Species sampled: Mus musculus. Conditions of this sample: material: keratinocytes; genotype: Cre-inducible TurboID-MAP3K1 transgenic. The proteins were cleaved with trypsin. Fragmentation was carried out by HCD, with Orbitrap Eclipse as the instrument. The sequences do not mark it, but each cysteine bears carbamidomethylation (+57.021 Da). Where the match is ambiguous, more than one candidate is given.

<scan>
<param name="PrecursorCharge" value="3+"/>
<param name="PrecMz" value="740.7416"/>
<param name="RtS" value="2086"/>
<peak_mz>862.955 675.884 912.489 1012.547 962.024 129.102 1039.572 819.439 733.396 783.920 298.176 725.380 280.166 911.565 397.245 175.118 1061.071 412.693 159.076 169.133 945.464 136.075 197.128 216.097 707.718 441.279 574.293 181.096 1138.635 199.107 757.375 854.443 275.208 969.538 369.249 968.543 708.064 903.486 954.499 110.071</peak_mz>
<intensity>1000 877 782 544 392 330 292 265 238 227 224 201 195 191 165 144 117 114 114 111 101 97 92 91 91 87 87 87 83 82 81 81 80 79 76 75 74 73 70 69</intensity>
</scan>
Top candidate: VPTVVSATN(deam)GRVPTVVTAHTGR, 0.90
Mods: deamidation on N9 | Elemental formula: C95H162N30O31 | Error: +0.3 ppm | Intensity explained: 74% | Protein: MICAL-like protein 2 (Micall2, Q3TN34) | Residues: 524-545 | Protein's organism: Mus musculus | Observed mass: 2219.203 Da | Stretches of unproven order: G10-G21
Fragment assignments:
Imm-H	110.071
internal SA	159.076
a2	169.133
y1	175.118
internal PT-H2O	181.096
b2	197.128
internal PT	199.107
b3-H2O	280.166
b3	298.176
a4	369.249
b4	397.245
y13 2+	675.884
y21 3+	707.718
y14 2+	733.396
y15 2+	783.920
y16 2+	819.439
y17-NH3 2+	854.443
y17 2+	862.955
y18-H2O 2+	903.486
y18 2+	912.489
y19 2+	962.024
y20 2+	1012.547
y21 2+	1061.071